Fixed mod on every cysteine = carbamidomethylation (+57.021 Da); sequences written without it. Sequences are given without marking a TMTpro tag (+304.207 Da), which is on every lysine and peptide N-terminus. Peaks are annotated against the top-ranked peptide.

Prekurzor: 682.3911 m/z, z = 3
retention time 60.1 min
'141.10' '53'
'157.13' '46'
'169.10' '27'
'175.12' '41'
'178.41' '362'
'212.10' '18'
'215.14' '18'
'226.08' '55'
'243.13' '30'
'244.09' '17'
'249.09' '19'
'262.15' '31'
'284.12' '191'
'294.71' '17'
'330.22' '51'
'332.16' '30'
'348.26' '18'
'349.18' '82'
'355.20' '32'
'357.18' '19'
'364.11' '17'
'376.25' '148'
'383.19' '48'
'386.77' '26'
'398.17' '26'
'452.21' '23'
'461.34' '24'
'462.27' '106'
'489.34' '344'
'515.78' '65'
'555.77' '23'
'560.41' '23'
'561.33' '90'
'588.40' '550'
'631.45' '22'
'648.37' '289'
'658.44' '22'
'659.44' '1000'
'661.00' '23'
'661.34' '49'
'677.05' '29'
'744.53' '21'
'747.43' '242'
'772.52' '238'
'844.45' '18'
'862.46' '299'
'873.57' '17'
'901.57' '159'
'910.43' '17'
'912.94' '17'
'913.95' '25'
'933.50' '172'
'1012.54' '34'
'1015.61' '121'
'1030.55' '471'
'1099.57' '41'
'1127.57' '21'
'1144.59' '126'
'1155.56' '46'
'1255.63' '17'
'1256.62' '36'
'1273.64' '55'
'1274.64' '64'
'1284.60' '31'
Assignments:
| m/z | ion |
|---|---|
| 175.12 | y1 +R |
| 262.15 | y2 +S |
| 349.18 | y3 +S |
| 462.27 | y4 +I |
| 561.33 | y5 +V |
| 648.37 | y6 +S |
| 747.43 | y7 +V |
| 862.46 | y8 +D |
| 933.50 | y9 +A |
| 1030.55 | y10 +P |
| 515.78 | y10(2+) |
| 1144.59 | y11 +N |
| 1273.64 | y12 +E |
| 376.25 | b1 +A |
| 489.34 | b2 +I |
| 588.40 | b3 +V |
| 659.44 | b4 +A |
| 772.52 | b5 +I |
| 901.57 | b6 +E |
| 1015.61 | b7 +N |
| 332.16 | y3-17 |
| 844.45 | y8-18 |
| 1012.54 | y10-18 |
| 1127.57 | y11-17 |
| 1255.63 | y12-18 |
| 1256.62 | y12-17 |
| 348.26 | a1 |
| 461.34 | a2 |
| 560.41 | a3 |
| 631.45 | a4 |
| 744.53 | a5 |
| 873.57 | a6 |
| 141.10 | int PA-28 |
| 169.10 | int PA |
| 212.10 | int NP |
| 215.14 | int IE-28 |
| 226.08 | int EN-18 |
| 243.13 | int IE |
| 244.09 | int EN |
| 284.12 | int PAD |
| 357.18 | int IEN |
| 383.19 | int PADV |
| 398.17 | int NPAD |
| 1274.64 | y12 M+1 |
Ranking:
- AIVAIENPADVSVISSR	0.99
PTMs: only the fixed ones | Monoisotopic mass: 2044.1489 Da | Explained intensity: 86% | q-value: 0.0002

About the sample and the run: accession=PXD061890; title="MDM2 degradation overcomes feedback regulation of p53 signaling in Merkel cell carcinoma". Source species: Homo sapiens. The study tests whether degrading MDM2 (KTX-049, KT-253) activates p53 more potently than inhibiting it (DS-3032) in Merkel cell carcinoma. In this dataset, virus-positive MCC cell lines MKL-1 and WaGa were treated in triplicate with DMSO, KTX-049 or DS-3032 for 1 or 24 h. Their proteomes were profiled by TMT multiplexing, with each run being one fraction of a cell-line plex. The peptides come from proteins digested with trypsin. Instrument used: Orbitrap Fusion Lumos. Fragmentation used: HCD.